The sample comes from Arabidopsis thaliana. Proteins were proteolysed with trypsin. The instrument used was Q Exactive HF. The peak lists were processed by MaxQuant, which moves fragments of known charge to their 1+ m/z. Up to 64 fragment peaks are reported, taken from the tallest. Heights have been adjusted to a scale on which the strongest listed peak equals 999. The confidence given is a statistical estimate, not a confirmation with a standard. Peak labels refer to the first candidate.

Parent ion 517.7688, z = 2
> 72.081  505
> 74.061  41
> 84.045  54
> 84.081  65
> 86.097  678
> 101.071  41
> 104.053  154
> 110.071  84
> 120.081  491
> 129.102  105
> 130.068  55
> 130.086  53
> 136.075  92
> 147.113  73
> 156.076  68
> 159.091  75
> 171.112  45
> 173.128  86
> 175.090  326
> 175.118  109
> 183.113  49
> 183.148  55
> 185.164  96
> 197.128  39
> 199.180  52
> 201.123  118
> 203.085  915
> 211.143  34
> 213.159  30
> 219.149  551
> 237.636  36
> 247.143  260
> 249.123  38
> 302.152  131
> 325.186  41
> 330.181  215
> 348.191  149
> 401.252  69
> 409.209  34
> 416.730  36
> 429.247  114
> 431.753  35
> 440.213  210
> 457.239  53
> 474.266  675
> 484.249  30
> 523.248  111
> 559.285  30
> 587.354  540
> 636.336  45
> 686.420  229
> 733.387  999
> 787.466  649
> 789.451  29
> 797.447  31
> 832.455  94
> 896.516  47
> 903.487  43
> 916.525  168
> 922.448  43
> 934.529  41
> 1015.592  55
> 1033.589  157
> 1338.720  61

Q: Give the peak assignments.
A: imm. V (72.081), imm. K-NH3 (84.081), imm. L/I (86.097), imm. M (104.053), imm. F (120.081), y1-H2O (129.102), y1-NH3 (130.086), y1 (147.113), int. AV (171.112), a2 (175.090), int. PI-CO (183.148), int. VP (197.128), b2 (203.085), int. PI (211.143), b3 (302.152), int. PIN (325.186), y3 (409.209), y7^2 (416.730), int. PIND (440.213), y4 (523.248), y5 (636.336), y6 (733.387), y7 (832.455), y8 (903.487)

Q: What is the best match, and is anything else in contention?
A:
* MAVPINDFK, probability 99%

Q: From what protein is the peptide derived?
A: EMB2765 (AXX17_At2g35650, A0A178VV92), residues 555 to 563; number of other genes with the same peptide: 4.

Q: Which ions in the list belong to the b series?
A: b2 and b3.

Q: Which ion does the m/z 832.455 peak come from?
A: Assignment for m/z 832.455: y7, i.e. the last 7 residues (VPINDFK), charge 1+.

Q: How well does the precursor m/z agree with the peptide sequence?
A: Theory gives m/z 517.7706; the error is then -3.5 ppm.